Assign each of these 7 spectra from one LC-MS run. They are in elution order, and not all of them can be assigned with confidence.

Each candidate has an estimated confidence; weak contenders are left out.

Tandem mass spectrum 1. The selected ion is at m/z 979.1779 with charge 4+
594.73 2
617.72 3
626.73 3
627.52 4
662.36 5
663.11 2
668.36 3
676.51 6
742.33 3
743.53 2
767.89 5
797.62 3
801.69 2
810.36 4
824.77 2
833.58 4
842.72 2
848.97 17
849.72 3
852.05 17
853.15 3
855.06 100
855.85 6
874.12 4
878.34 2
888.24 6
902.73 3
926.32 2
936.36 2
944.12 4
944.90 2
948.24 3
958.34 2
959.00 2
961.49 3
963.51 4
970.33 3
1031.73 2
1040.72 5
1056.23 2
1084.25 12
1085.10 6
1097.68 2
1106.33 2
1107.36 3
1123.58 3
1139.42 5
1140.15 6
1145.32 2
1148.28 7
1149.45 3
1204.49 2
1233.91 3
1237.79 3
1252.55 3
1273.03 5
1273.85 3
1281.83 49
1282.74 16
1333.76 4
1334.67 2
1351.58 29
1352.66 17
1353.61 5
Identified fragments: 848.97 [y23-H2O+++] | 852.05 [y15++] | 855.06 [y23+++] | 1084.25 [y19++] | 1123.58 [b9] | 1252.55 [b10] | 1281.83 [y23++] | 1351.58 [b11] | 1352.66 [b11 isotope]
Best candidate: TTDYEKQEQEVPGLQSEM[Oxidation]TPAPDC[Carbamidomethyl]GETSYQGHQR via the M+1 peak (medium, 65%); alternatively TTDYEKQEQEVPGLQ[Deamidated]SEM[Oxidation]TPAPDC[Carbamidomethyl]GETSYQGHQR (very low, 5%); alternatively TTDYEKQEQEVPGLQSEM[Oxidation]TPAPDC[Carbamidomethyl]GETSYQGHQ[Deamidated]R (very low, 5%); alternatively something else (very low, 25%)
Measured neutral mass: 3912.682 Da (M+1 peak)

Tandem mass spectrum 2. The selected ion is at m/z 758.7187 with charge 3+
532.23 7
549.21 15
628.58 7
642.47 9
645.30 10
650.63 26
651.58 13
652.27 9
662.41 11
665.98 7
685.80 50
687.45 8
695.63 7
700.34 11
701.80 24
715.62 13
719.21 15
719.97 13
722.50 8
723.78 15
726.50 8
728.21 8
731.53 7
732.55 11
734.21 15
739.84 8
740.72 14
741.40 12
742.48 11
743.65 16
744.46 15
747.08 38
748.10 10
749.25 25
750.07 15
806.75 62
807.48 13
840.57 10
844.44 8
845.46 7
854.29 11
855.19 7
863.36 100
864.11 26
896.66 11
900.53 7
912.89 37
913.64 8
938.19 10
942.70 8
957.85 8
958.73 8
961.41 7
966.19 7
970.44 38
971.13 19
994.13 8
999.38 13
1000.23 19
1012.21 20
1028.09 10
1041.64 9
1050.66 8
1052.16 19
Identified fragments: 532.23 [b5-NH3] | 549.21 [b5] | 645.30 [b6-NH3] | 662.41 [b6] | 687.45 [y6] | 700.34 [y14++] | 715.62 [b14++] | 806.75 [y16++] | 863.36 [y17++] | 912.89 [y18++] | 970.44 [y19++] | 994.13 [b20++] | 1050.66 [b21++] | 1052.16 [y20++]
Best candidate: GNYDVLVNVHGGGFTGQAQ[Deamidated]AIR (low, 45%); alternatively GNYDVLVNVHGGGFTGQ[Deamidated]AQAIR (very low, 35%); alternatively something else (very low, 20%)
Measured neutral mass: 2273.134 Da

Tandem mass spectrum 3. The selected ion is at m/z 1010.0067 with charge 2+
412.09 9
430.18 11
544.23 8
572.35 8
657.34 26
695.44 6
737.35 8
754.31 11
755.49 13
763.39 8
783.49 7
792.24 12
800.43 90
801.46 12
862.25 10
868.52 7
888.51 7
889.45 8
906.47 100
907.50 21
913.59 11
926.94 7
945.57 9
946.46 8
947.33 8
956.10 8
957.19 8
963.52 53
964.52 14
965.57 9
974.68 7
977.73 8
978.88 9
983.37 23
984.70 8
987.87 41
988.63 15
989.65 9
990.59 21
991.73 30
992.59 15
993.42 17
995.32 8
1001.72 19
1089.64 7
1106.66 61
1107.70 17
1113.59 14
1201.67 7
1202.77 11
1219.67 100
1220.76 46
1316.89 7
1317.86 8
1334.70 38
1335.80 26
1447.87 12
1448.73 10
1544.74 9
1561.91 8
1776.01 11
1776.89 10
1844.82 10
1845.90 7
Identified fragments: 430.18 [a4] | 544.23 [a5] | 572.35 [b5] | 657.34 [a6] | 695.44 [y6] | 783.49 [b7-NH3] | 800.43 [b7] | 801.46 [b7 isotope] | 888.51 [y8-H2O] | 889.45 [y8-NH3] | 906.47 [y8] | 907.50 [y8 isotope] | 913.59 [b8] | 1089.64 [y10-NH3] | 1106.66 [y10] | 1107.70 [y10 isotope] | 1113.59 [b10] | 1201.67 [y11-H2O] | 1219.67 [y11] | 1220.76 [y11 isotope] | 1334.70 [y12] | 1335.80 [y12 isotope] | 1447.87 [y13] | 1448.73 [y13 isotope] | 1544.74 [y14-NH3] | 1561.91 [y14] | 1844.82 [b17] | 1845.90 [b17 isotope]
Best candidate: M[Oxidation]NT[Dehydrated]LNLDIVTPNGSVYNR (very low, 35%); alternatively something else (medium, 65%)
Measured neutral mass: 2017.999 Da

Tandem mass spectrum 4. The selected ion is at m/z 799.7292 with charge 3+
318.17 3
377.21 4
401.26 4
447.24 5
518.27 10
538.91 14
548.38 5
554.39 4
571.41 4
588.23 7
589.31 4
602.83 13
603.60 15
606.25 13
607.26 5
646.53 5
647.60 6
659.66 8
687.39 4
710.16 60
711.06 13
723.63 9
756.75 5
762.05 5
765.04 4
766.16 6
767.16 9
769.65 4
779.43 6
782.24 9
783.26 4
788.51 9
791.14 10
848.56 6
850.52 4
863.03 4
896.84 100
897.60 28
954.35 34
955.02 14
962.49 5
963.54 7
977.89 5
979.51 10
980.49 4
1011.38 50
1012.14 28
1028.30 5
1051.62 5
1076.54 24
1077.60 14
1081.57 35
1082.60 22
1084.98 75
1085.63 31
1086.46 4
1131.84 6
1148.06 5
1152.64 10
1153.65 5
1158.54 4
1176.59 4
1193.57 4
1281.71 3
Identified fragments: 377.21 [b3] | 538.91 [y9++] | 602.83 [y10++] | 606.25 [b5] | 607.26 [b5 isotope] | 659.66 [y11++] | 687.39 [y6] | 710.16 [y12++ or b12++] | 723.63 [y18+++] | 850.52 [y7] | 896.84 [y15++] | 954.35 [y16++] | 979.51 [y8 or b8] | 1011.38 [y17++] | 1076.54 [y9] | 1077.60 [y9 isotope] | 1084.98 [y18++] | 1176.59 [b10-NH3] | 1193.57 [b10]
Best candidate: [Carbamidomethyl]-GDFNDPYITLKPEYEAAQIR (medium, 65%); alternatively GD[Carbamidomethyl]FNDPYITLKPEYEAAQIR (very low, 5%); alternatively something else (very low, 30%)
Measured neutral mass: 2396.166 Da

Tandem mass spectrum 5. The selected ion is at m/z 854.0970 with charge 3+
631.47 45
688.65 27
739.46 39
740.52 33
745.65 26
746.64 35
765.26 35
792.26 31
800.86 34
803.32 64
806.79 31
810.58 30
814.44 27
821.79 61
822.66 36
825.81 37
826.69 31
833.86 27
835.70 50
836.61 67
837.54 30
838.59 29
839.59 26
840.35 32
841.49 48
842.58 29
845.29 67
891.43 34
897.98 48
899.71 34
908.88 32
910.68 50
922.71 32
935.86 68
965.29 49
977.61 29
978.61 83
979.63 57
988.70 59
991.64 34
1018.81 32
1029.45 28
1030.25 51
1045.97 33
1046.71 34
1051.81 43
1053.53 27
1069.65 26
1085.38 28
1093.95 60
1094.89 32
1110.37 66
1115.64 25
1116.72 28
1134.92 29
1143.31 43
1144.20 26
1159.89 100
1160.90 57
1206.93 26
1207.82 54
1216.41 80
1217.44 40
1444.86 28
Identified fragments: 631.47 [y5] | 688.65 [y11++] | 745.65 [y12++] | 810.58 [y13++] | 891.43 [y7] | 908.88 [b16++] | 910.68 [y15++] | 965.29 [b17++] | 978.61 [y8] | 979.63 [y8 isotope] | 988.70 [y17++] | 1029.45 [b18++] | 1069.65 [b10] | 1093.95 [b19++] | 1110.37 [y19++] | 1115.64 [y9] | 1143.31 [b20++] | 1159.89 [y20++] | 1206.93 [b21++ or y21-H2O++] | 1216.41 [y21++] | 1444.86 [b13]
Best candidate: KLVNEGVISEDEMHSFIEQVQK via the M+1 peak (medium, 80%); alternatively KLVN[Deamidated]EGVISEDEMHSFIEQVQK (very low, 15%)
Measured neutral mass: 2559.269 Da (M+1 peak)

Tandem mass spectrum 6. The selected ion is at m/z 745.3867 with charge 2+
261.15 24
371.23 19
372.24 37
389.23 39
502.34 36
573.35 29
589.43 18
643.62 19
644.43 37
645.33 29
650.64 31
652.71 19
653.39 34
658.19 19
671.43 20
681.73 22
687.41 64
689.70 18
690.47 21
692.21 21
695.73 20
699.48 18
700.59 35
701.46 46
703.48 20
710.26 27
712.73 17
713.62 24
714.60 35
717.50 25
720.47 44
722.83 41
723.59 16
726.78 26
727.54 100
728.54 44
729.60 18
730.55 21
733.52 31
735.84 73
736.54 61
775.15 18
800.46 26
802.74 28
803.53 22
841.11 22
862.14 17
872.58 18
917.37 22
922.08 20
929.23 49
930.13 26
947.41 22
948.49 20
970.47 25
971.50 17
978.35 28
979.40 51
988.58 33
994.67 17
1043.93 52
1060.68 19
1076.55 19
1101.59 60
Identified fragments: 261.15 [y2] | 371.23 [y3-H2O] | 389.23 [y3] | 502.34 [y4] | 573.35 [y5] | 653.39 [y11++] | 687.41 [y6] | 690.47 [b6] | 736.54 [precursor-H2O++] | 800.46 [y7] | 917.37 [b8] | 970.47 [b9-H2O] | 988.58 [b9] | 1101.59 [b10]
Best candidate: LAVNEM[Dioxidation]LNAIQNK (fairly high, 85%); alternatively something else (very low, 15%)
Intensity explained: 26% | Measured neutral mass: 1488.759 Da | Residues whose order the peaks leave open: L1-A2, V3-M6, N12-K13

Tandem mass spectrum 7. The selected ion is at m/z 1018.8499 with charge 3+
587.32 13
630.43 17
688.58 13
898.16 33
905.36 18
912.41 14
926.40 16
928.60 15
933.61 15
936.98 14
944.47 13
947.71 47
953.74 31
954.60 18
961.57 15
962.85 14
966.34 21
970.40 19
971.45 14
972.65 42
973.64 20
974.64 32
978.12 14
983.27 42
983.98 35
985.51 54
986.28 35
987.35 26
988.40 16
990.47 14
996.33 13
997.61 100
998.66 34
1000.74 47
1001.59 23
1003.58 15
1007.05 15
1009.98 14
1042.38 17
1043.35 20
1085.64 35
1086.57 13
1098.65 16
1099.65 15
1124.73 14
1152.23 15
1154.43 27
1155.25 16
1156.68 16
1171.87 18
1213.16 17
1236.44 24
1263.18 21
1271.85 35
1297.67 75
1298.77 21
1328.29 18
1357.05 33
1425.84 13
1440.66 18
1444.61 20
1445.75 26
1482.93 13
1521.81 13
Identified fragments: 630.43 [y5] | 947.71 [y25+++] | 970.40 [b9] | 971.45 [b9 isotope] | 972.65 [y8] | 973.64 [y8 isotope] | 985.51 [y17++] | 1042.38 [b19++] | 1043.35 [y18++] | 1085.64 [b10] | 1086.57 [b10 isotope] | 1171.87 [y20++] | 1213.16 [b22++] | 1236.44 [y21++] | 1271.85 [y22++] | 1297.67 [y11] | 1298.77 [y11 isotope] | 1328.29 [y23++] | 1357.05 [y24++] | 1425.84 [y12] | 1482.93 [b14]
Best candidate: VDKGLAEEQN[Deamidated]GVQLM[Oxidation]KPIDNLDNLLDR (fairly high, 90%); alternatively VDKGLAEEQ[Deamidated]NGVQLM[Oxidation]KPIDNLDNLLDR (very low, 5%)
Intensity explained: 37% | Measured neutral mass: 3053.528 Da | Residues whose order the peaks leave open: V1-D2, E8-Q9, G11-L14, P17-D19, N20-D22, N23-R27

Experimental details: organism=Staphylococcus aureus subsp. aureus str. Newman. Sample details: strain: Newman; material: cells; medium: chemically defined medium without methionine; treatment: methionine addition after methionine deprivation; dose: 10 mM methionine; time: 60 min after methionine addition; method: Orbitrap Elite, label-free. Proteins were proteolysed with trypsin. Method used for fragmentation: CID. The fragment scans are low resolution (about ±0.5 m/z).